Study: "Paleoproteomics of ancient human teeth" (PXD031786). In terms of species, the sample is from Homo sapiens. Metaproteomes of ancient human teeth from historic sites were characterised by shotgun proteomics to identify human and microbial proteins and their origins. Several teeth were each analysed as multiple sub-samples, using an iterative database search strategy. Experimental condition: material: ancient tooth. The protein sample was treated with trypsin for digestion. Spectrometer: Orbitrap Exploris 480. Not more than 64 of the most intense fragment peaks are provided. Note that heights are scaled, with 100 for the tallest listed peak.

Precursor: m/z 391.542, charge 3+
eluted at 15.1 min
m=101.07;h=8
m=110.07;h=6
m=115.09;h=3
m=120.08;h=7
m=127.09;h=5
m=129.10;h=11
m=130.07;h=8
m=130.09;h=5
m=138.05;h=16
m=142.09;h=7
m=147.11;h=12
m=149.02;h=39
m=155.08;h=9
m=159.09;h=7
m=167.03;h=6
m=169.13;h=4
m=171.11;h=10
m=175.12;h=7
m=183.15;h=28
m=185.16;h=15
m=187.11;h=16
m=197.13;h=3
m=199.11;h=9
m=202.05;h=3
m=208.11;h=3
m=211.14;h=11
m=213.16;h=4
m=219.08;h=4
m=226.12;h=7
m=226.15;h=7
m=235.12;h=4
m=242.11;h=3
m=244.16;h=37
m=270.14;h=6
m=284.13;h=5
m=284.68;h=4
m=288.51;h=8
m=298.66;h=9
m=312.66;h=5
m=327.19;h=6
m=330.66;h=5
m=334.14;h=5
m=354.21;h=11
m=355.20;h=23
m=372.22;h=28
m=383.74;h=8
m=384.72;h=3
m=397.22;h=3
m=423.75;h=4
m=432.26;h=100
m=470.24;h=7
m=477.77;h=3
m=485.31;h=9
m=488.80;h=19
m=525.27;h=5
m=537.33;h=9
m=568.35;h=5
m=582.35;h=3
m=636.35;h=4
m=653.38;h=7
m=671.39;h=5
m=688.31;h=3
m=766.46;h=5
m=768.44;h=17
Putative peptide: AM(ox)K(cm)PWIQPK - 0.75; or something else - 0.25
Neutral mass: 1171.604 Da
Fragment ions: 101.07 -> imm(Q), 129.10 -> y1-H2O+, 130.09 -> y1-NH3+, 147.11 -> y1+, 155.08 -> b2-CH4SO+, 159.09 -> imm(W), 219.08 -> b2+, 226.15 -> y2-H2O+, 244.16 -> y2+, 354.21 -> y3-H2O+, 355.20 -> y3-NH3+, 372.22 -> y3+, 384.72 -> y6++, 397.22 -> int(PWI), 470.24 -> int(K(cm)PW), 477.77 -> y7++, 485.31 -> y4+, 671.39 -> y5+, 688.31 -> b5+, 768.44 -> y6+